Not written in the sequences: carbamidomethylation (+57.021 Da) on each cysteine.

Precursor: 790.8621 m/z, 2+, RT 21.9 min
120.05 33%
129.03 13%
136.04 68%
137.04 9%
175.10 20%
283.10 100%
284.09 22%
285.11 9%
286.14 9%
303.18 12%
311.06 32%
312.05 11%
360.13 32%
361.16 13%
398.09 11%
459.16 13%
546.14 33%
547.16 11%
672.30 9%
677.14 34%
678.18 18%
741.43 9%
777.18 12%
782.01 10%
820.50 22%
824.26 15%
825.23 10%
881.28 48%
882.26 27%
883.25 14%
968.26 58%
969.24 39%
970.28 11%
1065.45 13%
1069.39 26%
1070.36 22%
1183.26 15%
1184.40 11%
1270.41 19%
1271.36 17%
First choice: YFSNTSGFMSVGQR, 0.99
Chemical formula: C69H101N19O22S
Precursor error: +0.5 ppm
Backbone bonds with an ion: 12 of 13
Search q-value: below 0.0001
Stretches of unproven order: Y1-F2
What each peak is:
ion	m/z
a2	283.10
y9	968.26
y8	881.28
y9 iso1	969.24
y6	677.14
y5	546.14
imm. F	120.05
b2	311.06
y3	360.13
y8 iso1	882.26
y10	1069.39
y10 iso1	1070.36
y1	175.10
y12	1270.41
y6 iso1	678.18
y12 iso1	1271.36
y7	824.26
y4	459.16
y2	303.18
b3	398.09
y5 iso1	547.16
p-18^2+	782.01
y7 iso1	825.23

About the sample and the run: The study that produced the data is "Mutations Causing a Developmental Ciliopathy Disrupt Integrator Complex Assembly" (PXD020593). Species listed for the study: Drosophila melanogaster and Homo sapiens. Peptides were produced with trypsin as the protease. MS/MS acquired on Orbitrap Fusion. Fragment masses are of low resolution, good to about 0.5 m/z.